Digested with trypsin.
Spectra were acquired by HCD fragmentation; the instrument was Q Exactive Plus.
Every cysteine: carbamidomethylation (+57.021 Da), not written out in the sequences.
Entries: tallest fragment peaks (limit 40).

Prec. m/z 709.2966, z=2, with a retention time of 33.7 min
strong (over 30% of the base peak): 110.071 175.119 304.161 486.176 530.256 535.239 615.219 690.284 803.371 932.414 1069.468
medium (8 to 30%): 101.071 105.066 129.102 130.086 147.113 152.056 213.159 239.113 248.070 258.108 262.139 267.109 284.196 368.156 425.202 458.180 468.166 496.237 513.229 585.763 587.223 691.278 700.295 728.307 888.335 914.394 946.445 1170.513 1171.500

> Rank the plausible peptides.
SCTHELCPEER (very strong)

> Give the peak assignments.
110.071 = H immonium, 175.119 = y1, 239.113 = int. TH, 248.070 = b2, 267.109 = int. HE, 304.161 = y2, 368.156 = int. THE, 458.180 = a4, 468.166 = b4-H2O, 486.176 = b4, 513.229 = y4-NH3, 530.256 = y4, 535.239 = y8^2+, 585.763 = y9^2+, 587.223 = a5, 615.219 = b5, 690.284 = y5, 700.295 = precursor-H2O^2+, 728.307 = b6, 803.371 = y6, 888.335 = b7, 932.414 = y7, 1069.468 = y8, 1170.513 = y9

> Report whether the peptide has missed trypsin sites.
Missed cleavages: none.

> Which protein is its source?
Nck-associated protein 1 (Nckap1, P28660), residues 578 to 588.

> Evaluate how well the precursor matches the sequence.
The calculated m/z is 709.2954, so the error is +1.7 ppm.